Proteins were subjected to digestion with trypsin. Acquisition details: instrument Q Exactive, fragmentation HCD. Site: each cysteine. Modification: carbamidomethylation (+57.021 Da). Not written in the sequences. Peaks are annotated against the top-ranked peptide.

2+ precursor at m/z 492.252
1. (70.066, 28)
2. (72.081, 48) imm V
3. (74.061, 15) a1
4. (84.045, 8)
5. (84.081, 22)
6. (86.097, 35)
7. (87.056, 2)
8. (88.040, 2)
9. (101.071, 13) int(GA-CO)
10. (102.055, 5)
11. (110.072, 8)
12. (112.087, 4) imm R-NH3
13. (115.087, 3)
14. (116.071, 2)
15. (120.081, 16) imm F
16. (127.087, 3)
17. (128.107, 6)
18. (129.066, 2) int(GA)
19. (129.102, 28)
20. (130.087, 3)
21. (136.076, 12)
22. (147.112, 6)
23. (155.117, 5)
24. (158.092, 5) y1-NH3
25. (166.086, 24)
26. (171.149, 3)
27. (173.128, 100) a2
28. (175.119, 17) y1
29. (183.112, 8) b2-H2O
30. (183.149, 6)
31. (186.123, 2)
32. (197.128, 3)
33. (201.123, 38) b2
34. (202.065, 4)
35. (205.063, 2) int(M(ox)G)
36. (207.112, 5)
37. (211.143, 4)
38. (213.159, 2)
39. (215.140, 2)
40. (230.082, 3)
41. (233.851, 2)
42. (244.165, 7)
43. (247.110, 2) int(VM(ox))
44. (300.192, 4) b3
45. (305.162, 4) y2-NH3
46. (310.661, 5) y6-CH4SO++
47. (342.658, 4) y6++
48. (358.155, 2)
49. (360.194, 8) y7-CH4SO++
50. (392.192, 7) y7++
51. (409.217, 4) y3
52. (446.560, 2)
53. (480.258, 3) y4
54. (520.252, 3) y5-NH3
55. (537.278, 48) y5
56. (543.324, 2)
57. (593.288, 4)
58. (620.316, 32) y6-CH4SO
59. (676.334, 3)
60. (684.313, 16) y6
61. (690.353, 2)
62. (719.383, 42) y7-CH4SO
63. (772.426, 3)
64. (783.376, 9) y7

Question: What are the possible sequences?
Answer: TVVM(ox)GASFR 99%